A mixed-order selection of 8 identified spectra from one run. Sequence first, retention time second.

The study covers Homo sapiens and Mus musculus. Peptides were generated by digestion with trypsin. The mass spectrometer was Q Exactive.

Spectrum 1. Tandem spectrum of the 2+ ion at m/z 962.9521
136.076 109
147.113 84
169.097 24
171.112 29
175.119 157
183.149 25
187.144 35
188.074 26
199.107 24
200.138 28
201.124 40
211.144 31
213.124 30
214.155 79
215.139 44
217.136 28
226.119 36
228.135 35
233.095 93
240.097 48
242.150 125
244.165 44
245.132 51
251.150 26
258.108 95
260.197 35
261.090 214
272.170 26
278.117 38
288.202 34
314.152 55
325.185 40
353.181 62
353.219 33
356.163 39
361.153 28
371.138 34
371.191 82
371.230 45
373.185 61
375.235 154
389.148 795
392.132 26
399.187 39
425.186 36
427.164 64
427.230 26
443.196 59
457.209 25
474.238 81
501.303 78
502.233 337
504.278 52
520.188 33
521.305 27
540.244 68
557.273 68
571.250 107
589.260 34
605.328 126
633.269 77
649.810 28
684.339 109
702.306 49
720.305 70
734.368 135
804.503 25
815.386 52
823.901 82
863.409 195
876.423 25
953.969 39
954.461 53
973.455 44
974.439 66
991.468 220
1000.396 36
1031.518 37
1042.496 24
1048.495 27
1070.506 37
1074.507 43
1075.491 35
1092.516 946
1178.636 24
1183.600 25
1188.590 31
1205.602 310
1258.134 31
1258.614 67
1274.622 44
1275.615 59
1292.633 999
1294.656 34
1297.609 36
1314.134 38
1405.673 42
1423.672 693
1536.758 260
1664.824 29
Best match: MEQLMSITQEETESLR, probability 99%
Peaks accounted for: y11 1292.633 | y9 1092.516 | b3 389.148 | y12 1423.672 | b4 502.233 | y10 1205.602 | y13 1536.758 | y8 991.468 | b2 261.090 | y7 863.409 | y1 175.119 | y3 375.235 | y6 734.368 | y5 605.328 | int(QL) 242.150 | int(EQ) 258.108 | a2 233.095 | int(EQL) 371.191 | y14-H2O(2+) 823.901 | a4 474.238 | int(QL-CO) 214.155 | b5 633.269 | b6 720.305 | y8-NH3 974.439 | int(EQL-H2O) 353.181 | y11-NH3 1275.615 | y4 504.278 | b7-H2O 815.386 | int(LM) 245.132 | int(EQ-H2O) 240.097 | y11-H2O 1274.622 | int(IT) 215.139 | y8-H2O 973.455 | y9-H2O 1074.507 | y12-H2O 1405.673 | int(SI) 201.124 | y9-NH3 1075.491 | int(IT-CO) 187.144 | y2 288.202 | b3-H2O 371.138 | y14 1664.824 | int(LM-CO) 217.136 | a3 361.153
RT: 117.3 min

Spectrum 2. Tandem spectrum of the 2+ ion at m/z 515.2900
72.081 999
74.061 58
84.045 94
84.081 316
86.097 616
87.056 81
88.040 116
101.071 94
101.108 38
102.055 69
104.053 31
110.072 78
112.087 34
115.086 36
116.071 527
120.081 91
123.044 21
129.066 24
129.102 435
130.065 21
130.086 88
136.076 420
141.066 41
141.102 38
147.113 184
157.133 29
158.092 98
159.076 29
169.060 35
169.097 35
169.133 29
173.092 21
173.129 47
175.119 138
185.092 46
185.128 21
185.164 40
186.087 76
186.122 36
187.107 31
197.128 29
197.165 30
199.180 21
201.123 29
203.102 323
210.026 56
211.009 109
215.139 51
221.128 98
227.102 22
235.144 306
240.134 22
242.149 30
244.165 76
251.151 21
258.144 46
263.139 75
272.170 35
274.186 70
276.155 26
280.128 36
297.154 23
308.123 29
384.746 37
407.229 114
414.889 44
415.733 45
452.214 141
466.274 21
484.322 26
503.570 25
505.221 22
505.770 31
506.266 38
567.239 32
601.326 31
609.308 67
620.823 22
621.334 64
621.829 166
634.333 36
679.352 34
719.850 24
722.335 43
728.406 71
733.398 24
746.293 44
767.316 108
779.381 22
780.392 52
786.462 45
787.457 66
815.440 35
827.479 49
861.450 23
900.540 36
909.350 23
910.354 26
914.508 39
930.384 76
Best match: KHLSYVVSP, probability 98%
Peaks accounted for: imm(V) 72.081 | imm(L/I) 86.097 | y1 116.071 | imm(Y) 136.076 | y2 203.102 | imm(K-NH3) 84.081 | imm(H) 110.072 | b6 728.406 | b7 827.479 | y2-H2O 185.092 | b8 914.508 | a1 101.108 | b4 466.274
RT: 51.3 min

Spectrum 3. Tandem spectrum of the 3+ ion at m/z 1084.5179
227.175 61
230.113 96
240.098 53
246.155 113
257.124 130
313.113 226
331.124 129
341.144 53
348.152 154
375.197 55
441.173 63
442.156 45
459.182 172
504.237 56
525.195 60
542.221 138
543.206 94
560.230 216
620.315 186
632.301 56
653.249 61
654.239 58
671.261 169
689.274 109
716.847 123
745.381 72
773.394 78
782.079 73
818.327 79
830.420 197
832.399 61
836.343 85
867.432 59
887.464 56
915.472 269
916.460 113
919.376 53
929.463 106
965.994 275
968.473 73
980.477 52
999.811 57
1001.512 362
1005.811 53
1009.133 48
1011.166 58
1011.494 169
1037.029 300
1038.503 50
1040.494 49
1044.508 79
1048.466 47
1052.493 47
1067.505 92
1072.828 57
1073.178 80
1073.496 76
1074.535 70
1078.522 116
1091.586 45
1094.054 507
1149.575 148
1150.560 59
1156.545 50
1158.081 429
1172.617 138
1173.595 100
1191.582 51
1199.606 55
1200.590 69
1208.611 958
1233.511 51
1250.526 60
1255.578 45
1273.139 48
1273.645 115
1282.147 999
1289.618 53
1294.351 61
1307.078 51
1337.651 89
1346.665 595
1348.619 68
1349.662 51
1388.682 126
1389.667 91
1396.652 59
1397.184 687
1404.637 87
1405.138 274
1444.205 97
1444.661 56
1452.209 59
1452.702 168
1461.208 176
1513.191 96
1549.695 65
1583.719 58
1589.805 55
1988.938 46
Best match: DSQQTEFTQNAATGLNISRDETVLQEEAR, probability 99%
Peaks accounted for: y23(2+) 1282.147 | y22(2+) 1208.611 | y25(2+) 1397.184 | y24(2+) 1346.665 | y20(2+) 1094.054 | y21(2+) 1158.081 | y18(2+) 1001.512 | y19(2+) 1037.029 | y17(2+) 965.994 | y16(2+) 915.472 | b3-H2O 313.113 | b5 560.230 | y14(2+) 830.420 | y26(2+) 1461.208 | b4 459.182 | b6-H2O 671.261 | y26-NH3(2+) 1452.702 | y21-NH3(2+) 1149.575 | b5-H2O 542.221 | int(QQ) 257.124 | b3 331.124 | y25-NH3(2+) 1388.682 | y12(2+) 716.847 | parent-H2O(3+) 1078.522 | y23-H2O(2+) M+1 1273.645 | y2 246.155 | b6 689.274 | int(QT) 230.113 | b5-NH3 543.206 | y24-H2O(2+) 1337.651 | b7 836.343 | b7-H2O 818.327 | y13(2+) 773.394 | y6 745.381 | y9 1074.535 | b4-H2O 441.173 | b11 1250.526 | y26-H2O(2+) 1452.209 | y5 632.301 | y4 504.237 | y3 375.197 | y22-H2O(2+) 1199.606 | b8-H2O 919.376 | b11-NH3 1233.511 | y23-H2O(2+) 1273.139 | b4-NH3 442.156
RT: 123.5 min

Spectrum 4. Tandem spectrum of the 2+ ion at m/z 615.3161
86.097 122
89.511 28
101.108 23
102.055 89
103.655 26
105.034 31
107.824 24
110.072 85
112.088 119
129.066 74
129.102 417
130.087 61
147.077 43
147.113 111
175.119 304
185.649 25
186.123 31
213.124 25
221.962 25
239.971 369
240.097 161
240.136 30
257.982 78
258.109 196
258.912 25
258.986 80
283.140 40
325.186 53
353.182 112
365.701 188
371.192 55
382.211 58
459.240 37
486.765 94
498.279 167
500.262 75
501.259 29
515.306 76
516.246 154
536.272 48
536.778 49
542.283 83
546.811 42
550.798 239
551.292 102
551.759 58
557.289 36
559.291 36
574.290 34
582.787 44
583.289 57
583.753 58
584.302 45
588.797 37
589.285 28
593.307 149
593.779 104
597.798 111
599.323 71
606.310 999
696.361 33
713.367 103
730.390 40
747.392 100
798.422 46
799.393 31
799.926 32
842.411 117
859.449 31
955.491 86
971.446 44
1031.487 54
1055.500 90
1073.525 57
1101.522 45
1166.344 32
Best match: EQLENTPSRR, probability 99%
Peaks accounted for: parent-H2O(2+) 606.310 | y1 175.119 | y9(2+) 550.798 | b2 258.109 | y6(2+) 365.701 | y4-NH3 498.279 | b2-H2O 240.097 | imm(L/I) 86.097 | imm(R-NH3) 112.088 | y7-NH3 842.411 | b3-H2O 353.182 | y6-NH3 713.367 | y8(2+) 486.765 | b9 1055.500 | a1 102.055 | y8-NH3 955.491 | y9-NH3(2+) 542.283 | y4 515.306 | y5-NH3 599.323 | b3 371.192 | y6 730.390 | y7 859.449
RT: 27.1 min

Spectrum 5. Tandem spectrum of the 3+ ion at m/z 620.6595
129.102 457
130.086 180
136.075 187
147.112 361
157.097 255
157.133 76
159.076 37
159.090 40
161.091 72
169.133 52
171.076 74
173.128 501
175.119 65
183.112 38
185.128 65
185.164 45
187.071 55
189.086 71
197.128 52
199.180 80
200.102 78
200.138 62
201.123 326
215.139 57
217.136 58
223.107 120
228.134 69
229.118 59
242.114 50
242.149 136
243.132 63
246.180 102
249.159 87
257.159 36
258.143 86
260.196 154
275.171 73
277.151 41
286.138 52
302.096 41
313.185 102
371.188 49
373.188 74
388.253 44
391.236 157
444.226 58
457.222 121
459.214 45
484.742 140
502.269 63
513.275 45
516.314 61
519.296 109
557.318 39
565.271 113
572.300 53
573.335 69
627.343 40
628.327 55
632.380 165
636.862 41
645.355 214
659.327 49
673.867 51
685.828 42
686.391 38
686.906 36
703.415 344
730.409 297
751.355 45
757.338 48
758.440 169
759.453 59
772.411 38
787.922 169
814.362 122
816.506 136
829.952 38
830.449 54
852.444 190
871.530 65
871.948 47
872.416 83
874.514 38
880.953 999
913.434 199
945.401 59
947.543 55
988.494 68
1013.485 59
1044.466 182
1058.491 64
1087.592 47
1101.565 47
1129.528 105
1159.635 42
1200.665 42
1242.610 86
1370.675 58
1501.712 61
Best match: VGEDLRQDMLALQMIK, probability 99%
Peaks accounted for: y15(2+) 880.953 | a2 129.102 | y1 147.112 | y6 703.415 | int(DL-CO) 201.123 | y12(2+) 730.409 | b2 157.097 | b8 913.434 | y14(2+) 852.444 | b9 1044.466 | y1-NH3 130.086 | y13(2+) 787.922 | y5 632.380 | y3 391.236 | y2 260.196 | int(LQ) 242.149 | y7 816.506 | b8(2+) 457.222 | y4 519.296 | int(ALQ) 313.185 | a3 258.143 | int(LA-CO) 157.133 | int(LQM) 373.188 | int(LA) 185.128 | y4-NH3 502.269 | int(DL) 229.118 | int(ALQM) 444.226 | int(GE) 187.071 | y8 947.543 | b3 286.138 | y11(2+) 673.867 | y15-H2O(2+) 871.948 | int(DLRQ) 513.275 | int(GED) 302.096 | y6-NH3 686.391 | int(GE-CO) 159.076
RT: 131.2 min

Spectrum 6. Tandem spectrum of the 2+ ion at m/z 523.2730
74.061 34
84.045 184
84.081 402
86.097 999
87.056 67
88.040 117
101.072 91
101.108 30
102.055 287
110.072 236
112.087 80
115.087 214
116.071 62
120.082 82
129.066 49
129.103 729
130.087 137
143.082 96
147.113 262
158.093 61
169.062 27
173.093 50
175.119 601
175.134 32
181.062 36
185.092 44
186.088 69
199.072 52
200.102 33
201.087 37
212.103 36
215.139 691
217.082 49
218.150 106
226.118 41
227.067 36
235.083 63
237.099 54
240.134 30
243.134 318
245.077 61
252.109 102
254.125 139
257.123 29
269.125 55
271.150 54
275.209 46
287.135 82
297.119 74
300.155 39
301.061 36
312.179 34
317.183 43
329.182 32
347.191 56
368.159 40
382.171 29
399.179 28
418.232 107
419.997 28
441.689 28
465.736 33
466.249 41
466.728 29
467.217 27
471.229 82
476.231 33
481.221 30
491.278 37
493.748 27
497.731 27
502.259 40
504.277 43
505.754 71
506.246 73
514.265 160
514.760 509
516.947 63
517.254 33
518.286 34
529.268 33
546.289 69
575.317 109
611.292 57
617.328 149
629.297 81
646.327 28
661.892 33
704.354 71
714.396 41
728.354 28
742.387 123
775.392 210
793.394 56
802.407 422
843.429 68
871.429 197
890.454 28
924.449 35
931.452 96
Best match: NRAEASLER, probability 99%
Peaks accounted for: imm(L/I) 86.097 | y1 175.119 | parent-NH3(2+) 514.760 | imm(E) 102.055 | y7 775.392 | b8 871.429 | imm(E-H2O) 84.045 | parent-H2O(2+) 514.265 | b2-NH3 254.125 | b7 742.387 | y5 575.317 | b4 471.229 | y2-NH3 287.135 | b6 629.297 | imm(R-NH3) 112.087 | y6 704.354 | a8 843.429 | a1 87.056 | y1-NH3 158.093 | b6-H2O 611.292 | b2 271.150 | y4 504.277 | y8(2+) 466.249
RT: 27.0 min

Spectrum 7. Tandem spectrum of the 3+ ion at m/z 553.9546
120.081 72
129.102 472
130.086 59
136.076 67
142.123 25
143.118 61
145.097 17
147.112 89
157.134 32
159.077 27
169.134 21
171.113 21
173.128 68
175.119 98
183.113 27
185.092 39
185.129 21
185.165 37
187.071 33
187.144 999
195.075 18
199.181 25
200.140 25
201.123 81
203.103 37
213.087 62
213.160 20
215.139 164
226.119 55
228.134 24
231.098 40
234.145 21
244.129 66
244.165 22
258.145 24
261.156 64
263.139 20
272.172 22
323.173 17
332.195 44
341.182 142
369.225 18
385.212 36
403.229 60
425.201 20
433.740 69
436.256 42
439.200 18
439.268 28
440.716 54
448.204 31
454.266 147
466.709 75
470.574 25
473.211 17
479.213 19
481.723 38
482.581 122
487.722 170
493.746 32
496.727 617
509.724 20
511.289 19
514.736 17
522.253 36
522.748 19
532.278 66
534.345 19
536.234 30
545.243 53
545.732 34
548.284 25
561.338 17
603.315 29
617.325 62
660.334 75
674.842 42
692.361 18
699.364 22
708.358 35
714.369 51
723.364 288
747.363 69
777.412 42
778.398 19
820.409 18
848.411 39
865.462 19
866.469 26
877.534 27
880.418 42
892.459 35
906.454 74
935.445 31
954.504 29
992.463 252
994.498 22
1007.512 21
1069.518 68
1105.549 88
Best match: TIPDKIGSTSGAEAANK, probability 99%
Peaks accounted for: a2 187.144 | y1-H2O 129.102 | y15(2+) 723.364 | y11 992.463 | b2 215.139 | int(IPDK) 454.266 | int(PDK) 341.182 | y15(3+) 482.581 | y1 147.112 | y12 1105.549 | y7 660.334 | y8 747.363 | y5 532.278 | y2-NH3 244.129 | y2 261.156 | int(PD) 213.087 | y13(2+) 617.325 | int(IG-CO) 143.118 | y4 403.229 | y1-NH3 130.086 | y3 332.195 | y14(2+) 674.842 | int(PD-CO) 185.092 | y9 848.411 | y10 935.445 | y6 603.315 | parent-NH3(3+) 548.284 | int(IGS) 258.145 | int(IG) 171.113 | int(PDKIG) 511.289
RT: 48.0 min

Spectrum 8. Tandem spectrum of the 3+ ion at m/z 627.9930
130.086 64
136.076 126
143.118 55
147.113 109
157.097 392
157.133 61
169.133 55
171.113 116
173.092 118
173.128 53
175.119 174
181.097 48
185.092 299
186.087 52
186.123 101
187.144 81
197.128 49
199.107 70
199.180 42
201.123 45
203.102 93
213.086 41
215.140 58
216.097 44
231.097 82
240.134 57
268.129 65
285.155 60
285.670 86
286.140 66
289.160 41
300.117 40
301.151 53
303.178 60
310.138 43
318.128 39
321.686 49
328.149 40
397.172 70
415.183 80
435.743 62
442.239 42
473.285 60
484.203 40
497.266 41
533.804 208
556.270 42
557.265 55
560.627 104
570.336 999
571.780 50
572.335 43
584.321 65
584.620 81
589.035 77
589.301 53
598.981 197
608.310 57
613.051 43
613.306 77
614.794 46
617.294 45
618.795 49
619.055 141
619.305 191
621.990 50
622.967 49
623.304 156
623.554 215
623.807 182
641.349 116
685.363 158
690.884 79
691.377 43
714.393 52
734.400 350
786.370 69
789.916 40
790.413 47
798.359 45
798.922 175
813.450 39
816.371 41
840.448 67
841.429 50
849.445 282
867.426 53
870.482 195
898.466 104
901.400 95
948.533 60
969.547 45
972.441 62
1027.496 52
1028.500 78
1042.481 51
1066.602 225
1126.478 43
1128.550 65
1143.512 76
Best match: SPTESVNTPVGKDPGLAGR, probability 99%
Peaks accounted for: y6 570.336 | a2 157.097 | y15(2+) 734.400 | b2 185.092 | y17(2+) 849.445 | y11 1066.602 | y11(2+) 533.804 | y18(3+) 598.981 | y9 870.482 | y16(2+) 798.922 | y1 175.119 | y7 685.363 | y13(2+) 641.349 | int(GL) 171.113 | int(GK) 186.123 | int(TE-CO) 203.102 | y6(2+) 285.670 | int(TE) 231.097 | b4 415.183 | y14(2+) 690.884 | b4-H2O 397.172 | int(PT) 199.107 | b3 286.140 | b3-H2O 268.129 | y9(2+) 435.743 | y3 303.178 | y5 473.285 | int(PV-CO) 169.133 | int(GL-CO) 143.118 | int(SVN) 301.151 | parent-H2O(3+) 621.990 | int(PV) 197.128 | int(PT-H2O) 181.097 | y16-H2O(2+) M+1 790.413 | b8-H2O 798.359 | y10 969.547 | int(NT) 216.097 | int(PTE-H2O) 310.138 | b8 816.371 | int(DP) 213.086 | y16-H2O(2+) 789.916 | b5-H2O 484.203 | int(TES-H2O) 300.117 | int(PTE) 328.149 | int(TES) 318.128
RT: 63.3 min